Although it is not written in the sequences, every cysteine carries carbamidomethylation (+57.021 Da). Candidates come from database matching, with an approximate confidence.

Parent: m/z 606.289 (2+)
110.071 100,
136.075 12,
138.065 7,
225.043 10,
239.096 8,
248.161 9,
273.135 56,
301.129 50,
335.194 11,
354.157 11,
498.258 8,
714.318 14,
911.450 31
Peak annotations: H immonium = 110.071, Y immonium = 136.075, y2 = 248.161, a2 = 273.135, b2 = 301.129, y3 = 335.194, b3-H2O = 354.157, y4 = 498.258, b7 = 714.318, y9 = 911.450
Candidate: HYAGDVAYSTK 90%
Molecular formula: C54H78N14O18
Matched intensity: 92%
Bond coverage: 4 of 10
Measured neutral mass: 1210.563 Da
Order not fixed by the main ion series: H1-Y2, A3-A7, T10-K11

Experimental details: Conditions of this sample: organism: Medusavirus; material: purified virus particles; extract: whole virion proteins, tryptic digest; genome: AP018495. Enzyme: trypsin. Run on Q Exactive Plus.